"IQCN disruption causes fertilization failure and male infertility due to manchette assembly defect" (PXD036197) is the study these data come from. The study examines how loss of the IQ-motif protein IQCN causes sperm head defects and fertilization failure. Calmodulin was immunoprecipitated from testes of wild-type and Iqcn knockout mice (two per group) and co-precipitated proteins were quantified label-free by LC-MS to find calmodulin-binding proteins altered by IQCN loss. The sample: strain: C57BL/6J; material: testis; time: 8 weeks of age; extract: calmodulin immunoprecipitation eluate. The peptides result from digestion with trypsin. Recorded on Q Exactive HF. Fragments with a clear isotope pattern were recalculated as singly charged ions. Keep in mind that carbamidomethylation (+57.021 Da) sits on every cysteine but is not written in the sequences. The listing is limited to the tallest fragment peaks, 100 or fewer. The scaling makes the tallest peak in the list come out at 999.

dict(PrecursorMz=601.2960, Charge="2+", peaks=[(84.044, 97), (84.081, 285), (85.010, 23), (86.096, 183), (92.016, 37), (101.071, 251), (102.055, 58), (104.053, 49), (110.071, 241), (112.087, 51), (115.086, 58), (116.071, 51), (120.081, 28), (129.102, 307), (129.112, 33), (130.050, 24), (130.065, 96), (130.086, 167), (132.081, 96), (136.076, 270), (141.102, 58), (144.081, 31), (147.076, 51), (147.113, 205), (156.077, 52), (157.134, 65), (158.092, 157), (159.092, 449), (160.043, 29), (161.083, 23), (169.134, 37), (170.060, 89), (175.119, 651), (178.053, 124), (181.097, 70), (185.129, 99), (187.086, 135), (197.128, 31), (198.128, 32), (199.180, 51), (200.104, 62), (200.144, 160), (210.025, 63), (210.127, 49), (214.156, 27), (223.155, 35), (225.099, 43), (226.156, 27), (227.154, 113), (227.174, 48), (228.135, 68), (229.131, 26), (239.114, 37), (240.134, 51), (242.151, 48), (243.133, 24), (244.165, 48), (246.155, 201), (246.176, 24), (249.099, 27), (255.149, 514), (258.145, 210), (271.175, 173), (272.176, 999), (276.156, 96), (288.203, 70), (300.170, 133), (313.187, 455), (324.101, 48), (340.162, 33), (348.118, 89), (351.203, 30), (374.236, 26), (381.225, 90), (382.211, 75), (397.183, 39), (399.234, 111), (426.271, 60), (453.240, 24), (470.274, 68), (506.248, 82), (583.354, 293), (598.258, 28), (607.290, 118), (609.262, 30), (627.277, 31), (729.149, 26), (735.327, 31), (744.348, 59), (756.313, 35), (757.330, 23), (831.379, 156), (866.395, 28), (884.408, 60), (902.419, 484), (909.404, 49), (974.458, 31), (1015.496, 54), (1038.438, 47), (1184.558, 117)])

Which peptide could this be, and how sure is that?
- WIASHTTEEK - 0.99

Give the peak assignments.
272.176 a2
902.419 y8
159.092 imm W
129.102 y1-H2O
84.081 imm K-NH3
110.071 imm H
258.145 y2-H2O
147.113 y1
86.096 imm L/I
130.086 y1-NH3
831.379 y7
300.170 b2
607.290 y5
84.044 imm E-H2O
276.156 y2
506.248 y4
884.408 y8-H2O
744.348 y6
102.055 imm E
1015.496 y9
397.183 int ASHT
340.162 int HTT

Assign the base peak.
m/z 272.176 corresponds to a2, i.e. the first 2 residues (WI), charge 1+, minus CO.